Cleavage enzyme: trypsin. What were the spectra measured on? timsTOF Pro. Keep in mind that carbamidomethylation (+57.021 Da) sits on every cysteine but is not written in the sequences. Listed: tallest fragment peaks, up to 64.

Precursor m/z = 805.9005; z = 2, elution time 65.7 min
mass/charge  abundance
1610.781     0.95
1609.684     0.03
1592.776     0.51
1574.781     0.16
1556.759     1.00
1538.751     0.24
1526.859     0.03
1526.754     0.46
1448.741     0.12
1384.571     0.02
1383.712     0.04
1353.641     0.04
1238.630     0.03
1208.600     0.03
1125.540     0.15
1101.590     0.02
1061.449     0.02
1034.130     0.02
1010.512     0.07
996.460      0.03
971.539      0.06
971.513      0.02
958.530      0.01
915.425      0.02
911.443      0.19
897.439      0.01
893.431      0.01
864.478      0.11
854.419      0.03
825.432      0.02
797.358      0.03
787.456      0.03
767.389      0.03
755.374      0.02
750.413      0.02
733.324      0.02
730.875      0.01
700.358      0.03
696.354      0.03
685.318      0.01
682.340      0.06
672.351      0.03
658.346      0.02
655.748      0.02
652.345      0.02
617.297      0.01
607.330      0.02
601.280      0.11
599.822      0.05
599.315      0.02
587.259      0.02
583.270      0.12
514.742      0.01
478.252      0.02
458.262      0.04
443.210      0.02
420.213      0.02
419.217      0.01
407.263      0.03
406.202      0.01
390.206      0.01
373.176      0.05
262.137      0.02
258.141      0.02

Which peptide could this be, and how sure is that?
1. TGVDIDVGSALYASDK (0.99)

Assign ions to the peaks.
precursor = 1610.78, y9 = 911.44, y11 = 1125.54, y5 = 583.27, b6 = 601.28, y10 = 1010.51, b7-18 = 682.34, b4 = 373.18, y13 = 1353.64, y8 = 854.42, b7 = 700.36, y12 = 1238.63, a7 = 672.35, y7 = 767.39, y6 = 696.35, b10 = 915.43, y4 = 420.21, y2 = 262.14, y15^2+ = 755.37, b3 = 258.14, y9-18 = 893.43, b10-18 = 897.44

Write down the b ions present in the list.
b3, b4, b6, b7 and b10.